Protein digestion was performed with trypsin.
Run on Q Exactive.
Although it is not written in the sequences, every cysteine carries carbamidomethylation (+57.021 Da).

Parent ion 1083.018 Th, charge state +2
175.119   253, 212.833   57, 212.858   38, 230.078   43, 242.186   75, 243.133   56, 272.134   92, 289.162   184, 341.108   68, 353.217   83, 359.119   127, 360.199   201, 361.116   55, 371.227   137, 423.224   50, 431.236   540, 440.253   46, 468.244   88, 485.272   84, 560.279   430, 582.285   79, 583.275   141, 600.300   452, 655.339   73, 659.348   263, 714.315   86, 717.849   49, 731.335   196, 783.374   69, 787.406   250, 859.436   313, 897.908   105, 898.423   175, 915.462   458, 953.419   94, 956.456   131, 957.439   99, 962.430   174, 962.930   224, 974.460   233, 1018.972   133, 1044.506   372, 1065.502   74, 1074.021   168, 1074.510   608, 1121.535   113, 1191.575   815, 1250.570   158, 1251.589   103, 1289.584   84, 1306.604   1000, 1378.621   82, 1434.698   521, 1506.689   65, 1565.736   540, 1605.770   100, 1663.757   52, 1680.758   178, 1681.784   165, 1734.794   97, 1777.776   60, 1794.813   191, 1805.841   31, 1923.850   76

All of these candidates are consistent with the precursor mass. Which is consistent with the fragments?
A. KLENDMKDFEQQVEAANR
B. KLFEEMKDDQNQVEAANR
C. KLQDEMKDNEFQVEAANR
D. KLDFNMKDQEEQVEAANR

A
Per candidate, the matched b and y ions number 35 for A, 16 for B, 18 for C and 16 for D.

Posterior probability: 0.99
Matched peaks:
* 1306.604 = y11
* 1191.575 = y10
* 1074.510 = parent-NH3 2+
* 431.236 = y4
* 1565.736 = y13
* 1434.698 = y12
* 915.462 = y8
* 600.300 = b5
* 560.279 = y5
* 1044.506 = y9
* 859.436 = b7
* 659.348 = y6
* 175.119 = y1
* 787.406 = y7
* 974.460 = b8
* 962.930 = y16 2+ iso1
* 360.199 = y3
* 731.335 = b6
* 1794.813 = y15
* 289.162 = y2
* 1680.758 = y14
* 962.430 = y16 2+
* 1074.021 = parent-H2O 2+
* 1250.570 = b10
* 583.275 = b5-NH3
* 371.227 = b3
* 1018.972 = y17 2+
* 956.456 = b8-H2O
* 359.119 = int END
* 1121.535 = b9
* 897.908 = y15 2+
* 1605.770 = b13
* 957.439 = b8-NH3
* 1734.794 = b14
* 953.419 = y16-H2O 2+
* 272.134 = y2-NH3
* 468.244 = b4-NH3
* 714.315 = b6-NH3
* 485.272 = b4
* 1289.584 = y11-NH3
* 353.217 = b3-H2O
* 1378.621 = b11
* 582.285 = b5-H2O
* 1923.850 = y16
* 242.186 = b2
* 783.374 = y13 2+
* 341.108 = int END-H2O
* 1506.689 = b12
* 1777.776 = y15-NH3
* 243.133 = int LE
* 361.116 = int NDM
* 717.849 = y12 2+
* 230.078 = int ND
* 1805.841 = b15